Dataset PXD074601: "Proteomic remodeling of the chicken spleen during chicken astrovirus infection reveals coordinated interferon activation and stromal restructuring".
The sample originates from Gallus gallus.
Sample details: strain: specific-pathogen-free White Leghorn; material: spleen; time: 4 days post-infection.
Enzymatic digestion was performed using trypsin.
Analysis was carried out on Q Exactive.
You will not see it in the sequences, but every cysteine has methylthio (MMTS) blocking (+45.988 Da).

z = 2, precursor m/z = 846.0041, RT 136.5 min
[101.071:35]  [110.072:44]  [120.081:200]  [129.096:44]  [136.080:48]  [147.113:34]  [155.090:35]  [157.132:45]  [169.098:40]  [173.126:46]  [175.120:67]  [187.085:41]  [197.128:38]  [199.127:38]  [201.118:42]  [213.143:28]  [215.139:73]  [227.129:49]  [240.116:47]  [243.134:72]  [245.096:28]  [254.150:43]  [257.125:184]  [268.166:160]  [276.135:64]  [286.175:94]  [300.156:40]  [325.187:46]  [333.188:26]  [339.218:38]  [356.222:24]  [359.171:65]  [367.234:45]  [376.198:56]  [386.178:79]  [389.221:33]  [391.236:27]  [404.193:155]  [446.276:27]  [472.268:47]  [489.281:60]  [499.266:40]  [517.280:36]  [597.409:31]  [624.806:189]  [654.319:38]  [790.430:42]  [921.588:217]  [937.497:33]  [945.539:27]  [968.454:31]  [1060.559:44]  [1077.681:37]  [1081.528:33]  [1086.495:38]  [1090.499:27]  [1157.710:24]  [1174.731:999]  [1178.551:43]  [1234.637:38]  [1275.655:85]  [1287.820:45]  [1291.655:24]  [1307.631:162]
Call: QGAFIPGVPVQPVLLR - highly likely, 90%
PTMs: none; Monoisotopic mass: 1689.9930 Da; Share of listed intensity explained: 57%
Assignments: a1 (101.07); imm F (120.08); y1 (175.12); internal VP (197.13); internal PGV (254.15); b3 (257.13); internal IPG (268.17); internal GAF (276.14); internal PVQ (325.19); internal IPGV (367.23); a4 (376.20); internal GAFI (389.22); b4 (404.19); a5 (489.28); b5-H2O (499.27); b5 (517.28); y5 (597.41); b7-NH3 (654.32); y8 (921.59); y10 (1077.68); y11-NH3 (1157.71); y11 (1174.73); y12 (1287.82)